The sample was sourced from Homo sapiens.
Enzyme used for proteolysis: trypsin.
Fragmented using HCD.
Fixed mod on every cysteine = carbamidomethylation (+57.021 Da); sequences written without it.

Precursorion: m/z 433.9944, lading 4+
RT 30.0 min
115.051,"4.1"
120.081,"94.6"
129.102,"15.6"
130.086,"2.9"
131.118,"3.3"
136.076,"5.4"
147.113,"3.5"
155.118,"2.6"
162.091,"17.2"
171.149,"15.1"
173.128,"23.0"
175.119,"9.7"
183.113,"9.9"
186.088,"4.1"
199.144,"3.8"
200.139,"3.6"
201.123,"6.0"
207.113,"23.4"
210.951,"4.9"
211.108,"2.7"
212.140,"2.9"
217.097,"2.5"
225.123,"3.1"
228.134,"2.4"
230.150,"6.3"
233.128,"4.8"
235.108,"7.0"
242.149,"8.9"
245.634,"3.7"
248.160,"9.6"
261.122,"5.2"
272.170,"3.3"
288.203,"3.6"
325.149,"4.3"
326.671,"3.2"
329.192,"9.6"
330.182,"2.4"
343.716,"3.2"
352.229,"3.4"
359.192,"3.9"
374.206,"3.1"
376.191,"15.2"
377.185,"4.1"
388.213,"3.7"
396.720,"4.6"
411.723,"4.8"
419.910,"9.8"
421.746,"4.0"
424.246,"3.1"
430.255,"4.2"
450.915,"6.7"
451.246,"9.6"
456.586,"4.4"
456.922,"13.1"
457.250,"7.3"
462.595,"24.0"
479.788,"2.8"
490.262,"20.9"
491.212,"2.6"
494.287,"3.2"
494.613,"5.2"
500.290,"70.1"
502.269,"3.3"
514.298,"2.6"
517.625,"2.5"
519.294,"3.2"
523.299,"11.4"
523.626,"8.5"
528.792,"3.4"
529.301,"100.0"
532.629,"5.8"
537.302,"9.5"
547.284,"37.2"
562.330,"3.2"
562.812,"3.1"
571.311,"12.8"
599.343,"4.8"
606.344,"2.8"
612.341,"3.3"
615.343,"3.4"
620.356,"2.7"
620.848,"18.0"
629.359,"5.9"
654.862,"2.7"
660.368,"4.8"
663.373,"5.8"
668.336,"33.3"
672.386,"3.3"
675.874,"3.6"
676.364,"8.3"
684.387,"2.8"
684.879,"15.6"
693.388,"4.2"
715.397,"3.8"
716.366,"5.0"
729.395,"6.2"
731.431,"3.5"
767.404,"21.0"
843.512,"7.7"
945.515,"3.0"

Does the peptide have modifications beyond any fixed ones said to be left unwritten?
No modification to report.

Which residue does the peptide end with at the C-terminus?
Arginine, R.

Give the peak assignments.
* 175.119 = y1 +R
* 376.191 = y3 +NS
* 388.213 = y6^2 +KRD
* 629.359 = y10^2
* 419.910 = y10^3
* 693.388 = y11^2 +Q
* 462.595 = y11^3
* 500.290 = y12^3 +L
* 529.301 = y13^3 +S
* 235.108 = b2 +FS
* 571.311 = y9-NH3^2
* 620.356 = y10-H2O^2
* 620.848 = y10-NH3^2
* 684.387 = y11-H2O^2
* 684.879 = y11-NH3^2
* 217.097 = b2-H2O
* 330.182 = b3-H2O
* 207.113 = a2
* 173.128 = internal SL-CO
* 183.113 = internal SL-H2O
* 200.139 = internal QV-CO
* 201.123 = internal SL
* 228.134 = internal QV
* 242.149 = internal LQ
* 120.081 = imm(F)

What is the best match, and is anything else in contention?
FSLQVNIRKRDNSR
Confidence: 0.95
Also possible: none close

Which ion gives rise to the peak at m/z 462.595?
The signal at m/z 462.595 is annotated y11^3: the last 11 residues (QVNIRKRDNSR), charge 3+.

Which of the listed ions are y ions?
y1, y3, y6, y10, y11, y12 and y13.

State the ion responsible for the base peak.
Peak m/z 529.301 -> y13^3: the last 13 residues (SLQVNIRKRDNSR), charge 3+.